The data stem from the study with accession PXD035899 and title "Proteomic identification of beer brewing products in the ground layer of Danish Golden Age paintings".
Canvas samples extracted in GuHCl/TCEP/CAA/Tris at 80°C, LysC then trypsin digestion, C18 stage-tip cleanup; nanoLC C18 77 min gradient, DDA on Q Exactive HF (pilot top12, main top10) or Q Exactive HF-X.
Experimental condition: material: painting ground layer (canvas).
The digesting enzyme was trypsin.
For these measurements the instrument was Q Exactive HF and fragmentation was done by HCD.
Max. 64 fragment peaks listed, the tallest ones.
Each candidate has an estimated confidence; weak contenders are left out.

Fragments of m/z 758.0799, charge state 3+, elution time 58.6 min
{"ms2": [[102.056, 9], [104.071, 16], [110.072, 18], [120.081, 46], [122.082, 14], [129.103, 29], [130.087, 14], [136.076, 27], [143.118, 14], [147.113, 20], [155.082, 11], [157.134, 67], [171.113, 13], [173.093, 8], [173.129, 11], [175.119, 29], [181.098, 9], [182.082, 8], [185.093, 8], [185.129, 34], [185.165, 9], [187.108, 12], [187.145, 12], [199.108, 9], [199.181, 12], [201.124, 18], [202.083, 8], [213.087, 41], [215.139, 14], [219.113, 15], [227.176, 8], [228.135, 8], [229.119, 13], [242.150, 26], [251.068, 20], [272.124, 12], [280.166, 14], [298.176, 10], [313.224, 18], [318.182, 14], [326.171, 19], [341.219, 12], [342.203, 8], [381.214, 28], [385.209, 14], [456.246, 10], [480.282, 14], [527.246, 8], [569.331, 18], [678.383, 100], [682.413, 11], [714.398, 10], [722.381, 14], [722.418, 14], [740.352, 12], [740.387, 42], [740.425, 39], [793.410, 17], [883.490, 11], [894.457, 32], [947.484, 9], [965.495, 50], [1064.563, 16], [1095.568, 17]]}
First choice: AIGVDLLSNPDLVATDPTVSFK - confident, 99%
Chemical formula: C102H166N24O34; Calculated mass: 2271.1998 Da; Error: +7.9 ppm; Bonds covered: 16 of 21; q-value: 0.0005; Order not shown by the fragments: A1-I2, S8-N9, P10-D11, P17-T18, S20-F21
Peak assignments: imm F = 120.08, y_1-H2O = 129.10, y_1-NH3 = 130.09, internal-IG-CO = 143.12, y_1 = 147.11, internal-AT-H2O = 155.08, a_2 = 157.13, internal-IG = 171.11, internal-AT = 173.09, internal-LS-CO = 173.13, internal-PT-H2O = 181.10, internal-PD-CO = 185.09, b_2 = 185.13, internal-VS = 187.11, internal-PT = 199.11, internal-LL-CO = 199.18, internal-LS = 201.12, internal-SN = 202.08, internal-PD = 213.09, internal-LL = 227.18, internal-DL = 229.12, b_3 = 242.15, internal-GVD = 272.12, internal-PTV-H2O = 280.17, internal-PTV = 298.18, a_4 = 313.22, internal-PDL = 326.17, b_4 = 341.22, internal-DLL = 342.20, y_3 = 381.21, internal-IGVD = 385.21, b_5 = 456.25, y_4 = 480.28, b_6 = 569.33, y_6 = 678.38, b_7 = 682.41, y_7 = 793.41, b_9 = 883.49, y_8 = 894.46, y_9-H2O = 947.48, y_9 = 965.50, y_10 = 1064.56, b_11 = 1095.57